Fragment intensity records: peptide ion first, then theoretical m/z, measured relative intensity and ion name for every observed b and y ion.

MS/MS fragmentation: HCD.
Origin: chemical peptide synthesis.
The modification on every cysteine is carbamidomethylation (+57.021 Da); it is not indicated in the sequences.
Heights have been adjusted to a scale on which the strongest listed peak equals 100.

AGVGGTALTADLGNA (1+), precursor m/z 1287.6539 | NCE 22
627.346 37 b8
661.315 20 y7
728.394 38 b9
774.399 26 y8
799.431 35 b10
845.436 9 y9
914.458 85 b11
1003.505 8 y11
1027.542 100 b12
1060.527 23 y12
1084.563 47 b13
1159.595 7 y13
1198.606 61 b14

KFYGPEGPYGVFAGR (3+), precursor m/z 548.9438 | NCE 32
175.119 11 y1
225.627 8 y4^2+
232.140 12 y2
275.161 1 y5^2+
276.171 2 b2
297.158 1 b5^2+
303.178 31 y3
361.679 3 b6^2+
390.190 4 b7^2+
433.730 10 y8^2+
438.716 4 b8^2+
439.234 6 b3
450.246 100 y4
462.240 1 y9^2+
496.255 16 b4
549.314 37 y5
575.288 2 y11^2+
593.308 2 b5
603.799 1 y12^2+
606.336 91 y6
722.351 9 b6
769.399 38 y7
779.372 52 b7
866.452 9 y8
876.425 2 b8
923.473 8 y9
1039.488 4 b9
1052.516 1 y10
1096.510 20 b10
1195.578 4 b11

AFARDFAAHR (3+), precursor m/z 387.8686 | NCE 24
156.593 2 y2^2+
175.119 7 y1
192.111 4 y3^2+
219.113 5 b2
227.630 2 y4^2+
281.143 1 b5^2+
301.164 3 y5^2+
312.178 8 y2
354.677 1 b6^2+
383.215 20 y3
390.195 1 b7^2+
436.728 3 y7^2+
454.252 9 y4
472.246 100 y8^2+
545.781 60 y9^2+
561.278 8 b5
601.320 2 y5
708.346 9 b6
716.347 2 y6
779.383 5 b7
850.421 1 b8